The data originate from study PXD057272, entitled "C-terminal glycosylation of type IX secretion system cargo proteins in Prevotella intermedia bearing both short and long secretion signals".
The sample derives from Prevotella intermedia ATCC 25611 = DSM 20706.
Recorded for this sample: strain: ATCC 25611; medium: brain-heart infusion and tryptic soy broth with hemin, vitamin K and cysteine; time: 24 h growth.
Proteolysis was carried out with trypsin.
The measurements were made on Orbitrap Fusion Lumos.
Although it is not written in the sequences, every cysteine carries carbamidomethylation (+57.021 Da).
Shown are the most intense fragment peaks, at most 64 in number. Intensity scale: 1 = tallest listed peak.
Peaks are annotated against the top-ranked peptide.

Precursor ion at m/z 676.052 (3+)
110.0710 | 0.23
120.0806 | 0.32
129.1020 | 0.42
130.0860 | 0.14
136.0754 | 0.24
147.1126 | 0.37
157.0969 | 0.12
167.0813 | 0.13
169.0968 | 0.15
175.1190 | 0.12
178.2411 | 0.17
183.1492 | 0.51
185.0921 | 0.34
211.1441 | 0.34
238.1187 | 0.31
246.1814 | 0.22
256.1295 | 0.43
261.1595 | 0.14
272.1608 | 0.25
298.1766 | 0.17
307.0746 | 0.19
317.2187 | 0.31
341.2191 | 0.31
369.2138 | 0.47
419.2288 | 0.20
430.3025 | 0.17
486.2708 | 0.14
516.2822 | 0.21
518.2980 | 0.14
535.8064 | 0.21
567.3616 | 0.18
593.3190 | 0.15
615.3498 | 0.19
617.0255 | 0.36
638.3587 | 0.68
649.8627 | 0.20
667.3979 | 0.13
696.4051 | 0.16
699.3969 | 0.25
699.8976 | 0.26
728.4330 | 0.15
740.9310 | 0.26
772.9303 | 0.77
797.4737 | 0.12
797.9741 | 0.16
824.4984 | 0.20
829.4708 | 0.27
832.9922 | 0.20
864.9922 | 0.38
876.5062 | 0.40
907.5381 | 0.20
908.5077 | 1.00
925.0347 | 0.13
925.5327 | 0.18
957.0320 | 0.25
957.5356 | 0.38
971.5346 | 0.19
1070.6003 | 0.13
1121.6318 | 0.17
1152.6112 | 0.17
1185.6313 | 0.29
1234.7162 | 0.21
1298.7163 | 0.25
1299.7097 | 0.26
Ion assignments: y16++ = 908.5077, y13++ = 772.9303, y17+++ = 638.3587, a2 = 183.1492, b4 = 369.2138, internal PSA = 256.1295, y1-H2O = 129.1020, y16-CH4SO++ = 876.5062, y15++ = 864.9922, y17++ 13C = 957.5356, y1 = 147.1126, internal PS = 185.0921, b2 = 211.1441, immonium F = 120.0806, a4 = 341.2191, y3 = 317.2187, internal PSA-H2O = 238.1187, y10 = 1185.6313, y14++ = 829.4708, y13-CH4SO++ = 740.9310, y11 13C = 1299.7097, y12++ 13C = 699.8976, y17++ = 957.0320, y11 = 1298.7163, internal SAL = 272.1608, y12++ = 699.3969, immonium H = 110.0710, y2 = 246.1814, internal PSALF = 516.2822, y11-CH4SO = 1234.7162, y9++ = 535.8064, internal SALF = 419.2288, y7 = 824.4984, y15-CH4SO++ = 832.9922, y11++ = 649.8627, y8-CH4SO = 907.5381, internal PSALFV = 615.3498, y8 = 971.5346, y5 = 567.3616, y17-CH4SO++ 13C = 925.5327, b3 = 298.1766, y10-CH4SO = 1121.6318, y4 = 430.3025, y14-CH4SO++ 13C = 797.9741, y6 = 696.4051, y10++ = 593.3190, b7 = 728.4330, y1-NH3 = 130.0860, y8++ = 486.2708, internal LF = 261.1595, y9 = 1070.6003, y12-CH4SO++ = 667.3979, internal PS-H2O = 167.0813, y17-CH4SO++ = 925.0347, internal PS-CO = 157.0969, y14-CH4SO++ = 797.4737
Candidate: LPSALFVIDVM(+15.99)KEHIAVK
Confidence: 0.99
Theoretical neutral mass: 2025.1333 Da; Share of listed intensity explained: 91%; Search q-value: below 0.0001; Organism: Prevotella intermedia